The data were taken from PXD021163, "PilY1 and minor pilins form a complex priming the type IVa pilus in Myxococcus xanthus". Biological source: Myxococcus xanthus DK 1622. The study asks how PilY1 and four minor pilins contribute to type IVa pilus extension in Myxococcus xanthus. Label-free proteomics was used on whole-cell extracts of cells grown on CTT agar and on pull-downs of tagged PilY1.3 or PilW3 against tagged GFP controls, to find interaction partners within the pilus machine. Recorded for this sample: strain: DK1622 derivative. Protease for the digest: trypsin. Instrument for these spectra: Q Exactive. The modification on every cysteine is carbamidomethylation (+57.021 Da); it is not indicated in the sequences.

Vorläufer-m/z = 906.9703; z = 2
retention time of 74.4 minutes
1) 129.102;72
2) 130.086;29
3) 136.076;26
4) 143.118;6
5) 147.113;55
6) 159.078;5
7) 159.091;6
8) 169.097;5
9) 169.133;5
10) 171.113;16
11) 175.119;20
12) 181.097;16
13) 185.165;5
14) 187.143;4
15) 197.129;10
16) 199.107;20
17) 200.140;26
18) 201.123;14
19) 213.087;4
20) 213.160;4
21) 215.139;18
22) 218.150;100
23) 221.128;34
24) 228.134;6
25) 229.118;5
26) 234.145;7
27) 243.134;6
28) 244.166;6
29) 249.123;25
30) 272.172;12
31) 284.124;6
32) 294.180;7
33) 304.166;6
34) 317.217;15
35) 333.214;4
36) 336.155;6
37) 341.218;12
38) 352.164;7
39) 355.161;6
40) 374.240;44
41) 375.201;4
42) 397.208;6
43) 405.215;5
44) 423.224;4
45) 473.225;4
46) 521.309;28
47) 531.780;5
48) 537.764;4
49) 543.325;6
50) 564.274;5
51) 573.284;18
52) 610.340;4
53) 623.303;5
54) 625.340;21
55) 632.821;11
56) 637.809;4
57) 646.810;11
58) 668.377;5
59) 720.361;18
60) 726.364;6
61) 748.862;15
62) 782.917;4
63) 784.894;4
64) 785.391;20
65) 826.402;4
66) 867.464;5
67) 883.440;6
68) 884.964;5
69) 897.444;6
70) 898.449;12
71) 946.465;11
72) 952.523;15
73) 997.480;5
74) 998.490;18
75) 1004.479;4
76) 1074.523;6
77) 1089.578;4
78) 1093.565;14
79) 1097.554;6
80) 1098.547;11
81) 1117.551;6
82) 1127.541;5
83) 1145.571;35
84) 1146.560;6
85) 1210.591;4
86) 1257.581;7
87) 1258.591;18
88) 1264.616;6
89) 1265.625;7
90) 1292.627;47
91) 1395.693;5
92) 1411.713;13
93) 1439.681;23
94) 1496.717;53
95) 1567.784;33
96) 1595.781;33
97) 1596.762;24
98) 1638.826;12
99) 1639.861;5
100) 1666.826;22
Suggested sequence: TFSLDRPEQAFFGVAK
Probability: 99%
Modifications: none; Molecular formula: C84H125N21O24; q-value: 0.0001; Protein: Conserved domain protein (MXAN_5024, Q1D2E4); Location: 345-360; Neutral mass: 1811.926 Da
Matched peaks: 129.10 [y(1)-H2O], 130.09 [y(1)-NH3], 143.12 [VA-CO internal], 147.11 [y(1)], 171.11 [VA internal], 200.14 [y(2)-H2O], 201.12 [y(2)-NH3], 218.15 [y(2)], 221.13 [a(2)], 228.13 [GVA internal], 229.12 [LD internal], 249.12 [b(2)], 304.17 [FGV internal], 317.22 [y(3)], 336.16 [b(3)], 352.16 [FFG internal], 355.16 [PEQ internal], 374.24 [y(4)], 375.20 [FGVA internal], 521.31 [y(5)], 537.76 [b(9)++], 573.28 [b(10)++], 625.34 [y(11)++], 637.81 [b(11)-H2O++], 646.81 [b(11)++], 668.38 [y(6)], 720.36 [b(6)], 748.86 [b(13)++], 782.92 [y(14)++], 867.46 [y(8)], 898.45 [parent-NH3++], 946.47 [b(8)], 1074.52 [b(9)], 1093.57 [y(10)], 1127.54 [b(10)-H2O], 1145.57 [b(10)], 1292.63 [b(11)], 1439.68 [b(12)], 1496.72 [b(13)], 1567.78 [a(14)], 1595.78 [b(14)], 1638.83 [a(15)], 1666.83 [b(15)]